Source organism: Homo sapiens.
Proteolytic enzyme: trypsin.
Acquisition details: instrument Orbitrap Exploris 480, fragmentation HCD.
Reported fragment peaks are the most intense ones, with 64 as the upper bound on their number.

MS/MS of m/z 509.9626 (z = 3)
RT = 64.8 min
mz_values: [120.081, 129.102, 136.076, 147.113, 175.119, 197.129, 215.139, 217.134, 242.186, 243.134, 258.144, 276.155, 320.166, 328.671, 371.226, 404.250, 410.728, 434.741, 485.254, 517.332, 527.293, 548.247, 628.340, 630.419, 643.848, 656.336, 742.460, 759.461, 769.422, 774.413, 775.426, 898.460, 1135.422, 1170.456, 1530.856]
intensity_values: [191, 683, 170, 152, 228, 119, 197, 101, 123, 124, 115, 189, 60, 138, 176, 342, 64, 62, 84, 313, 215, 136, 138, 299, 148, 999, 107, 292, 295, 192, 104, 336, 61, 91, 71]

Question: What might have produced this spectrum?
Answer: QRLEEIEIIKEK 0.99

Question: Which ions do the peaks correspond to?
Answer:
129.102	y1-H2O
147.113	y1
215.139	int(LE-CO)
242.186	int(IK)
243.134	int(LE)
258.144	y2-H2O
276.155	y2
328.671	b5^2
371.226	y6-H2O^2
404.250	y3
517.332	y4
527.293	b4
628.340	a5
630.419	y5
656.336	b5
759.461	y6
769.422	b6
898.460	b7

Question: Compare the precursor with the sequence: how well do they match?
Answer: With a calculated m/z of 509.9629, the error comes to -0.5 ppm.

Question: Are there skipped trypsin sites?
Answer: No cut occurred after R2 and K10, so the count is 2.

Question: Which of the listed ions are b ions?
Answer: b4, b5, b6 and b7.